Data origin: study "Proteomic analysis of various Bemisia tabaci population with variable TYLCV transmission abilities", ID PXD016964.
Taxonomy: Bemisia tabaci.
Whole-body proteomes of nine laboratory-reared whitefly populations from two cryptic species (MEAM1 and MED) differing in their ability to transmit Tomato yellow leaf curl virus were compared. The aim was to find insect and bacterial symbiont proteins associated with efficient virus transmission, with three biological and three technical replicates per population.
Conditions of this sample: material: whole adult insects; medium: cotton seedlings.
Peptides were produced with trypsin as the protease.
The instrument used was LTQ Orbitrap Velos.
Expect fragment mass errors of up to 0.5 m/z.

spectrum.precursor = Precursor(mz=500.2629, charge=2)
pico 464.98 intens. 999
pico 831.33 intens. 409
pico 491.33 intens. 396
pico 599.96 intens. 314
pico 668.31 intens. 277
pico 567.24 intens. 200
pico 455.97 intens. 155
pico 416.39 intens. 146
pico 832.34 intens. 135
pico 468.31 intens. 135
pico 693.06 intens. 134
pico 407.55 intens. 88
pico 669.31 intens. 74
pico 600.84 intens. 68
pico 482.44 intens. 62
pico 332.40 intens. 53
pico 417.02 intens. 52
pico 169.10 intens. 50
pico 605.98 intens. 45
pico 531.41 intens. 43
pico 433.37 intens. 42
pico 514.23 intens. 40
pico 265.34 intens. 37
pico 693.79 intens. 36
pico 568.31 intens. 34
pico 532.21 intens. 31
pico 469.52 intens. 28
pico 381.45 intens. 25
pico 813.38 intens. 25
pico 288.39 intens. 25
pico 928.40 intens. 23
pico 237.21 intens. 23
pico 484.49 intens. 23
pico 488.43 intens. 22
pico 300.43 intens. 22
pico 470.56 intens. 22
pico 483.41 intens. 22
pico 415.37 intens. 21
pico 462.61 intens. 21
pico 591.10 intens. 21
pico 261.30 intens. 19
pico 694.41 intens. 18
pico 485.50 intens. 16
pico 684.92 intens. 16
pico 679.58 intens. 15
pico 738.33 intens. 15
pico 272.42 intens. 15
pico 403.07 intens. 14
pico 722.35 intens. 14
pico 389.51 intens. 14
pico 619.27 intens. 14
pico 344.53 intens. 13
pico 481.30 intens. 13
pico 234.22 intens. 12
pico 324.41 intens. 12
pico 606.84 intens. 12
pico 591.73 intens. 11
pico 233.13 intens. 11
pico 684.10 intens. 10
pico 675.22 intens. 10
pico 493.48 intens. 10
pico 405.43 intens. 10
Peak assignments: 468.31 y4+, 567.24 y5+, 668.31 y6+, 831.33 y7+, 416.39 y7++, 928.40 y8+, 464.98 y8++, 169.10 b2+, 433.37 b4+, 813.38 y7-H2O+, 407.55 y7-H2O++, 455.97 y8-H2O++, 514.23 b5-H2O+, 491.33 p-H2O++, 568.31 y5+ isotope, 669.31 y6+ isotope, 832.34 y7+ isotope
What it could be:
* APYTVSFSK: 99%
PTMs: none
Formula: C47H70N10O14
Monoisotopic mass: 998.5073 Da
Precursor mass error: +3.9 ppm
Intensity explained: 69%
Cleavages seen: 5 of 8
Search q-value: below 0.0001
Protein match: Reelin domain-containing protein (BEMITA_LOCUS7510, A0A9P0F4H4)
Taxon: Bemisia tabaci
Measured neutral mass: 998.511 Da
Order not fixed by the main ion series: S6-K9